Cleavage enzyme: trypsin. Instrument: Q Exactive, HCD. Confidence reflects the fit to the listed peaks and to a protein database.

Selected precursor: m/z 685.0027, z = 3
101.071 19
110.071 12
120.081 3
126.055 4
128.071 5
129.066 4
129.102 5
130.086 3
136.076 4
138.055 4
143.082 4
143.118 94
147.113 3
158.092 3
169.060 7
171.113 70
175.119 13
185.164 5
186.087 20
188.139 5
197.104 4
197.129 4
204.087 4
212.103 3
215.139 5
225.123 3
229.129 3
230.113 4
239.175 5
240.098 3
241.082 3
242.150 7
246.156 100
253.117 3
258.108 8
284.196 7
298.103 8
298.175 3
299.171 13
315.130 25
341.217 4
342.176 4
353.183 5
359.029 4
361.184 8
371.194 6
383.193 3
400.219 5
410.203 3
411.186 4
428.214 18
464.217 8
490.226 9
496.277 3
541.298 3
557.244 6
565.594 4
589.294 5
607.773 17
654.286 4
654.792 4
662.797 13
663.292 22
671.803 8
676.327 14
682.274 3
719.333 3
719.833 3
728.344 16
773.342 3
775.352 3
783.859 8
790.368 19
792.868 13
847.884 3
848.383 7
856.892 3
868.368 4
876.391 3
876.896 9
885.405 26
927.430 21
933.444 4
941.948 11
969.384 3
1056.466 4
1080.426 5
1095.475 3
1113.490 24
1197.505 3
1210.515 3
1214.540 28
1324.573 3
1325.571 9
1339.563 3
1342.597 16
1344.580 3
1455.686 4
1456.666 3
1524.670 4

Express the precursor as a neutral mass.
Computed: 2051.986 Da. Method: (m/z − 1.00728) × 3.

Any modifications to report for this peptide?
No, nothing to report.

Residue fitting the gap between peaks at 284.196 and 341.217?
Taking the difference yields 57.021, in agreement with glycine (G), residue mass 57.021.

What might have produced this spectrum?
AVLGQEIQTGEHNSVEDAR, very strong

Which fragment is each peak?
[(101.071, "Q immonium"), (110.071, "H immonium"), (143.118, "a2"), (158.092, "y1-NH3"), (171.113, "b2"), (175.119, "y1"), (186.087, "internal GQ"), (212.103, "internal QT-H2O"), (229.129, "y2-NH3"), (230.113, "internal QT"), (240.098, "internal QE-H2O"), (242.150, "internal IQ"), (246.156, "y2"), (258.108, "internal QE"), (284.196, "b3"), (299.171, "internal LGQ"), (315.130, "internal GQE"), (341.217, "b4"), (353.183, "internal QEI-H2O"), (361.184, "y3"), (371.194, "internal QEI"), (400.219, "internal IQTG"), (428.214, "internal LGQE"), (464.217, "y8 2+"), (490.226, "y4"), (557.244, "y10 2+"), (589.294, "y5"), (607.773, "y11 2+"), (662.797, "y12-H2O 2+"), (663.292, "y12-NH3 2+"), (671.803, "y12 2+"), (676.327, "y6"), (719.333, "y13-H2O 2+"), (719.833, "y13-NH3 2+"), (728.344, "y13 2+"), (773.342, "y7-NH3"), (783.859, "y14-H2O 2+"), (790.368, "y7"), (792.868, "y14 2+"), (847.884, "y15-H2O 2+"), (848.383, "y15-NH3 2+"), (856.892, "y15 2+"), (876.896, "y16-NH3 2+"), (885.405, "y16 2+"), (927.430, "y8"), (941.948, "y17 2+"), (1056.466, "y9"), (1095.475, "y10-H2O"), (1113.490, "y10"), (1197.505, "y11-NH3"), (1214.540, "y11"), (1325.571, "y12-NH3"), (1342.597, "y12"), (1455.686, "y13")]